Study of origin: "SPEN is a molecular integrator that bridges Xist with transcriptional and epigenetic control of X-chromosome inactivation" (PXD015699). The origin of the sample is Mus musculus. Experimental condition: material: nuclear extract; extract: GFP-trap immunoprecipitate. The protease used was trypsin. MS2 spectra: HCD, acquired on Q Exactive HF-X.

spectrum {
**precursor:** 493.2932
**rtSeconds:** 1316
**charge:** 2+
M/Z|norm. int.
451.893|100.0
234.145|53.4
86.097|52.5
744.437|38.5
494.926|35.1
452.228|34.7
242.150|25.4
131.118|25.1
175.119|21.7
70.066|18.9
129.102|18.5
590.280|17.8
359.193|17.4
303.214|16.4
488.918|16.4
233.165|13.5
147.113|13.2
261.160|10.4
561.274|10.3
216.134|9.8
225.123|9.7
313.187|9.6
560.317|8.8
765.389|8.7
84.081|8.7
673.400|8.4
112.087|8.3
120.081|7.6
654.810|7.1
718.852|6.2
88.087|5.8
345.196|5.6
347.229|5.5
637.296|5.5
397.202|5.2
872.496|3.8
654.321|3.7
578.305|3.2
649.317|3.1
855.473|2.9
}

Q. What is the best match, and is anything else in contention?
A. {"LQALQEKR": 0.99}

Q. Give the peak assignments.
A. 175.119: y(1), 303.214: y(2), 560.317: y(4), 673.400: y(5), 744.437: y(6), 872.496: y(7), 242.150: b(2), 313.187: b(3), 855.473: y(7)-17, 225.123: b(2)-17, 84.081: imm. K-17, 86.097: imm. L/I, 112.087: imm. R-17

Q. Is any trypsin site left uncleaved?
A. Cleavage was missed after K7, for a total of 1.

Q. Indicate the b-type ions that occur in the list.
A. b2 and b3.

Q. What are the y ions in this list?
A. y1, y2, y4, y5, y6 and y7.